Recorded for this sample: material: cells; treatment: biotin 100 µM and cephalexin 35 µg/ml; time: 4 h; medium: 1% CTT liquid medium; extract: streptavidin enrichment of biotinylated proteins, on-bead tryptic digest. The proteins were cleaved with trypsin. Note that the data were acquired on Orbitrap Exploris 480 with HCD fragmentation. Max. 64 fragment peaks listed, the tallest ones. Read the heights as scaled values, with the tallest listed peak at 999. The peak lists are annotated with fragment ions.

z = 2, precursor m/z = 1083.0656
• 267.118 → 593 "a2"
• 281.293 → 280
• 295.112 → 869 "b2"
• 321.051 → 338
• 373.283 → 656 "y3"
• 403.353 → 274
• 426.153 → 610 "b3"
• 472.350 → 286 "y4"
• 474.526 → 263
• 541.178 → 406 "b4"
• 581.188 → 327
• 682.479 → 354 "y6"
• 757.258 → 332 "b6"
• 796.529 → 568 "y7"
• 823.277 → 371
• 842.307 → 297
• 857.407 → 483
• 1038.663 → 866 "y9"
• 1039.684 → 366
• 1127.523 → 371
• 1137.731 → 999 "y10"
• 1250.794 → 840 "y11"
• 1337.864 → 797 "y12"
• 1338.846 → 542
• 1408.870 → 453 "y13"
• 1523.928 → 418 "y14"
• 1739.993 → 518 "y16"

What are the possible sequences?
1) M[+15.9949]FMDTDASLVEINPLVILK, probability 0.95

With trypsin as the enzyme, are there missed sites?
None were missed.

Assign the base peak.
Ion: y10. m/z: 1137.731. Corresponds to the last 10 residues (VEINPLVILK), charge 1+.